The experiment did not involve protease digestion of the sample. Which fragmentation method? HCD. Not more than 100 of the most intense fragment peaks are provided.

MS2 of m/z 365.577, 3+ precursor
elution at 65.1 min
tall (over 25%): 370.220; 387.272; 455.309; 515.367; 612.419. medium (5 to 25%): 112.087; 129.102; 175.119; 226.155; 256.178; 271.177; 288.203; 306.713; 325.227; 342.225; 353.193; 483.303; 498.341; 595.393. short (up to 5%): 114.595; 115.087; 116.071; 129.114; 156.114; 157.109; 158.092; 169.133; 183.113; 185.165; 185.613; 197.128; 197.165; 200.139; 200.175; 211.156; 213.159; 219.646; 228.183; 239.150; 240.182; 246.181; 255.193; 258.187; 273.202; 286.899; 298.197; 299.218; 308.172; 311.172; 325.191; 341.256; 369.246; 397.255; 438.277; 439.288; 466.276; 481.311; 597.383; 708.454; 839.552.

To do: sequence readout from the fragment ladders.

The precursor appears at m/z 365.577 with charge 3+; its neutral mass is 1093.709 Da.

y ladder from the C-terminus, baseline water + proton = 19.018:
y1 175.119: +156.101 = R
y2 288.203: +113.084 = L/I
y3 387.272: +99.069 = V
y4 515.367: +128.095 = K
y5 612.419: +97.052 = P
y7 839.552: +227.133 = tentatively A + R, or L/I + N, or Q + V, order unknown
MH+ - last y ion: 255.16 = tentatively R + V, order unknown

b ions: N-terminus first, starting mass one proton (1.007):
b2 256.178: +255.171 = tentatively R + V, order unknown
b3 370.220: +114.042 = N
b4 483.303: +113.083 = L/I
b6 708.454: +225.151 = tentatively K + P, order unknown
Last b ion to whole peptide (MH+, less water): 368.25 = a gap that this step does not resolve

Partial sequence: [gap 255.171]NLPKVLR. Any L could be I.

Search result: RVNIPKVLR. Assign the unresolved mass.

The gap of 255.171 is RV, calculated 255.170.
The whole peptide comes to 1093.708 Da, against 1093.709 measured.

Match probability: 99%
Peak identities:
175.12,y1
288.20,y2
387.27,y3
515.37,y4
258.19,y4^2
612.42,y5
306.71,y5^2
839.55,y7
256.18,b2
370.22,b3
185.61,b3^2
483.30,b4
708.45,b6
157.11,y1-H2O
158.09,y1-NH3
271.18,y2-NH3
498.34,y4-NH3
595.39,y5-NH3
298.20,y5-NH3^2
239.15,b2-NH3
353.19,b3-NH3
466.28,b4-NH3
129.11,a1
228.18,a2
342.23,a3
455.31,a4
185.17,int. VL-CO
213.16,int. VL
226.16,int. PK
341.26,int. KVL
112.09,Imm-R-NH3